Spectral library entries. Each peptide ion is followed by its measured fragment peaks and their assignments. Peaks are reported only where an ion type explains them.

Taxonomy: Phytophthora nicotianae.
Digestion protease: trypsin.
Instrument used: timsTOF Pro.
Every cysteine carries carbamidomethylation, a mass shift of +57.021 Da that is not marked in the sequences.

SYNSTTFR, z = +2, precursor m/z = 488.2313
• 223.110,3 (a2)
• 322.192,2 (y2)
• 423.233,5 (y3)
• 479.715,4 (precursor-NH3²⁺)
• 524.280,8 (y4)
• 611.316,30 (y5)
• 707.349,5 (y6-H2O)
• 708.334,18 (y6-NH3)
• 725.361,100 (y6)
• 870.422,2 (y7-H2O)
Confidence: very strong

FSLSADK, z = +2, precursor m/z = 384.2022
• 262.142,6 (y2)
• 274.108,3 (int SAD)
• 333.178,7 (y3)
• 387.191,2 (int LSAD)
• 420.211,27 (y4)
• 533.298,43 (y5)
• 602.320,13 (y6-H2O)
• 620.330,100 (y6)
Confidence: very strong